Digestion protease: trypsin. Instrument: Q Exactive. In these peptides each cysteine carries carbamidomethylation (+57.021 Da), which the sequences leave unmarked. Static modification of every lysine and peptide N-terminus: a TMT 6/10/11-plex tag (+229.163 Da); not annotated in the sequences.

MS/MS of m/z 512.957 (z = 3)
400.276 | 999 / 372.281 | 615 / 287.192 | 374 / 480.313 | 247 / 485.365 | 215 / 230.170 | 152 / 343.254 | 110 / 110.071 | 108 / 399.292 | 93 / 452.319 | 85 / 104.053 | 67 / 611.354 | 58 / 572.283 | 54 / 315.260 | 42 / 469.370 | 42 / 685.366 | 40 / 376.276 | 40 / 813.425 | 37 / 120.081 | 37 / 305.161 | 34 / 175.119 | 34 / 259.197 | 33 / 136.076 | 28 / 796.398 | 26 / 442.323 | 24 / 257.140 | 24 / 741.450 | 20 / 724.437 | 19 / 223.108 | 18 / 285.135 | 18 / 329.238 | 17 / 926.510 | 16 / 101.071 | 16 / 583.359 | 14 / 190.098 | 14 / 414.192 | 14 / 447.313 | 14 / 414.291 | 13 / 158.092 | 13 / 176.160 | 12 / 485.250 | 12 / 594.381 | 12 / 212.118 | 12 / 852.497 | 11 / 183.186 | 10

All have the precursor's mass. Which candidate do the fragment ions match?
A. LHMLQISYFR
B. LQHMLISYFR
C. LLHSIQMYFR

Option A. b and y ions matched: 11 for A, 6 for B and 3 for C.

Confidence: 99%
Peaks accounted for: {"immonium Q": 101.07, "immonium M": 104.05, "immonium H": 110.07, "immonium F": 120.08, "immonium Y": 136.08, "y1-NH3": 158.09, "y1": 175.12, "cleaved tag": 230.17, "y2-NH3": 305.16, "a1": 315.26, "b1": 343.25, "a2": 452.32, "b2": 480.31, "y3": 485.25, "y4": 572.28, "a3": 583.36, "b3": 611.35, "y5": 685.37, "b4": 724.44, "y6-NH3": 796.40, "y6": 813.43, "b5": 852.50, "y7": 926.51}